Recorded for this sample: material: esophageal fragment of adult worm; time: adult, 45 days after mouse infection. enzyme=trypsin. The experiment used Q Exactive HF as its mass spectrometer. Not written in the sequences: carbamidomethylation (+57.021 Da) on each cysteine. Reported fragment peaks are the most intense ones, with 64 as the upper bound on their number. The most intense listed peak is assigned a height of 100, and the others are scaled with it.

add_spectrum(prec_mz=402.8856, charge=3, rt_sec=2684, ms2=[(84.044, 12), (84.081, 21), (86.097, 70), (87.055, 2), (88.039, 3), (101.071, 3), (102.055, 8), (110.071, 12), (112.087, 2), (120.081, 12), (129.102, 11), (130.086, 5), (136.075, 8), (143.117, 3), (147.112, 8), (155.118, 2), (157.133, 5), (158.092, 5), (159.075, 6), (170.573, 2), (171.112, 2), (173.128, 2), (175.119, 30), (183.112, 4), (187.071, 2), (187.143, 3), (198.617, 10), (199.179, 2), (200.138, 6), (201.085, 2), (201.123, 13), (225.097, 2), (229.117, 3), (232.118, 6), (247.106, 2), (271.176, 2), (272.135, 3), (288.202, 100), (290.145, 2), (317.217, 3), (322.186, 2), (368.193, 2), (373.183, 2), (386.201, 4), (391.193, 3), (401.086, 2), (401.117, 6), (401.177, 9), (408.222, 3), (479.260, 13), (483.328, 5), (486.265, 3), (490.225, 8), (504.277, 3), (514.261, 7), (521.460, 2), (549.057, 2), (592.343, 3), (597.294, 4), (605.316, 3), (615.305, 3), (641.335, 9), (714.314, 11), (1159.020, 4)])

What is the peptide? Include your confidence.
DRELTLANFK
Chance of being right: 99%

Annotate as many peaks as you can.
imm(E-H2O) (84.044), imm(K-NH3) (84.081), imm(L/I) (86.097), imm(N) (87.055), a1 (88.039), imm(E) (102.055), imm(R-NH3) (112.087), imm(F) (120.081), y1-H2O (129.102), y1-NH3 (130.086), y1 (147.112), b2 (272.135), a3 (373.183), y3-NH3 (391.193), b3 (401.177), y3 (408.222), y4 (479.260), a4 (486.265), b4 (514.261), y5 (592.343), b5-H2O (597.294), b5 (615.305)

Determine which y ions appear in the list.
y1, y3, y4 and y5.

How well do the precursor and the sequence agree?
Error in ppm: -4.5 (calculated m/z 402.8874).

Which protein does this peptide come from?
RNA helicase (A0A3Q0KCI5), residues 371 to 380.

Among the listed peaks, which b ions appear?
b2, b3, b4 and b5.